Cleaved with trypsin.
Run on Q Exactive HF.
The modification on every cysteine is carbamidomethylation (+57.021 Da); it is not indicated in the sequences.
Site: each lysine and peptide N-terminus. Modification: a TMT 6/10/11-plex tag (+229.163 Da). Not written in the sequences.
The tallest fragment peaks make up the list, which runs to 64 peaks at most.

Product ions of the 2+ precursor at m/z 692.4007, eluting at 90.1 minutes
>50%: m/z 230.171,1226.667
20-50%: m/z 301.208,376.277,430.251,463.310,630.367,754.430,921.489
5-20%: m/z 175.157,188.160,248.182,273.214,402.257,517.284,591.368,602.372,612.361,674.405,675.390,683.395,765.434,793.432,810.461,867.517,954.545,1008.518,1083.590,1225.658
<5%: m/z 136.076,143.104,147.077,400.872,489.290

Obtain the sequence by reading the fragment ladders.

The precursor has m/z 692.4007 and charge 2+, which gives a neutral mass of 1382.787 Da.

y series | from C-terminus | start H2O + H+ (19.018):
y1 376.277: +357.259 = K(+229.16)
y2 463.310: +87.033 = S
y3 591.368: +128.058 = Q
y4 754.430: +163.062 = Y
y5 867.517: +113.087 = L/I
y6 954.545: +87.028 = S
y7 1083.590: +129.045 = E
Step from the last y ion to MH+: 300.20 = A with the terminal +229.16

b ladder (N-terminus first), start = proton (1.007):
b1 301.208: +300.201 = A with the terminal +229.16
b2 430.251: +129.043 = E
b3 517.284: +87.033 = S
b4 630.367: +113.083 = L/I
b5 793.432: +163.065 = Y
b6 921.489: +128.057 = Q
b7 1008.518: +87.029 = S
Last b -> MH+ - H2O (whole peptide): 357.27 = K(+229.16)

Peptide: AESLYQSK | calculated mass: 1382.781 Da. The steps do not tell L from I, so the letters chosen there are not shown by the ladders.

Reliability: 0.99
Peaks accounted for:
y1 376.277
y2 463.310
y3 591.368
y4 754.430
y5 867.517
y6 954.545
y7 1083.590
b1 301.208
b2 430.251
b3 517.284
b4 630.367
b5 793.432
b6 921.489
b7 1008.518
b4-H2O 612.361
a1 273.214
a2 402.257
a3 489.290
a4 602.372
a5 765.434
precursor-H2O++ 683.395
imm. Y 136.076
tag ion 230.171